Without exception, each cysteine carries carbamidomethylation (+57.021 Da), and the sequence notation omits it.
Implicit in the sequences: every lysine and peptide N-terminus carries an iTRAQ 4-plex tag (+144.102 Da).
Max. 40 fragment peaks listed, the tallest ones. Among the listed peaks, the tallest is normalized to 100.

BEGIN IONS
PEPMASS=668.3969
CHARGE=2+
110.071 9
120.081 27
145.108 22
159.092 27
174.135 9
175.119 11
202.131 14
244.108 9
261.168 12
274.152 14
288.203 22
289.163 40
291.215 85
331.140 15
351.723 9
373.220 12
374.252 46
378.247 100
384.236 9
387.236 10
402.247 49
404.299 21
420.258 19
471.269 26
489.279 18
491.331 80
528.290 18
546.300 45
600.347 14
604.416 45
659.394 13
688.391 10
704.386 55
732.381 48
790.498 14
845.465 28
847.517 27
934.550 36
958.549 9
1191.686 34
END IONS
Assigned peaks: y1 +K = 291.215, y2 +S = 378.247, y3 +L = 491.331, y4 +I = 604.416, y5 +W = 790.498, y6 +G = 847.517, y7 +S = 934.550, b1 +G = 202.131, b2 +S = 289.163, b3 +L = 402.247, b4 +S = 489.279, b5 +G = 546.300, b6 +W = 732.381, b7 +I = 845.465, b8 +L = 958.549, y5-NH3++ = 387.236, b3-H2O = 384.236, b4-H2O = 471.269, b5-H2O = 528.290, a1 = 174.135, a2 = 261.168, a3 = 374.252, a6 = 704.386, precursor-H2O++ = 659.394, internal-GW = 244.108, internal-SGW = 331.140, W immonium = 159.092, cleaved tag = 145.108
Call: GSLSGWILSK
ID confidence: very strong, 99%
Close rivals: none found
Modified residues: only the fixed ones
Formula: C56[13C]6H102N14[15N]2O16
Calculated mass: 1334.7802 Da
Intensity explained: 82%
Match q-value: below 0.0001
Protein: Calnexin (Canx, P35564)
Location: 79-88
Organism: Mus musculus
Precursor neutral mass: 1334.779 Da

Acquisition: The sample material stems from Mus musculus. The sample: material: sperm; itraq mix: Cmtm4 knockout and wild type. For digestion, trypsin was used. Instrument = Q Exactive.